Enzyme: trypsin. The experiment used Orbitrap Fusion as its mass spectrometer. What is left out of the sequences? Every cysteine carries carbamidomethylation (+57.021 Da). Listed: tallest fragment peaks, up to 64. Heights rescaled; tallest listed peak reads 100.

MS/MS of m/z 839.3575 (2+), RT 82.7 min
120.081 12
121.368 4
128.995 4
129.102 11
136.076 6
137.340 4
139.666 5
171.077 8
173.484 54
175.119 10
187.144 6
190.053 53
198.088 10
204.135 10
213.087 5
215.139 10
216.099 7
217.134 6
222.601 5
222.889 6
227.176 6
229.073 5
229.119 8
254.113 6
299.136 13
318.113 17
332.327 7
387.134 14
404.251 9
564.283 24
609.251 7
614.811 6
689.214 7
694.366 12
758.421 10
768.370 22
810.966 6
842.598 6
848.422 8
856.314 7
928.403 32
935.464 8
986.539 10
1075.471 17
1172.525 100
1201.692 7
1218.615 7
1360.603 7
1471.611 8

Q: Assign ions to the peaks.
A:
ion	m/z
y2	204.135
y4	404.251
y5	564.283
y7	768.370
y8	928.403
y9	1075.471
y10	1172.525
y12	1360.603
b1	190.053
b2	318.113
y1-H2O	129.102
b2-CH4SO	254.113
b3-H2O	387.134
internal-QS-H2O	198.088
internal-QS	216.099
internal-PFCGF	609.251
imm(F)	120.081

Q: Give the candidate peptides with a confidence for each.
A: [Acetyl]-M[Oxidation]QSTPFCGFCSLGK [99%]

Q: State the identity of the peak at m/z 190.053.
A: The annotation at m/z 190.053 is b1, which stands for the first residue (M), charge 1+.

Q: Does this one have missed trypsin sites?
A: Zero missed sites.

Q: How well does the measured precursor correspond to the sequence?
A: Error in ppm: +0.5 (calculated m/z 839.3571).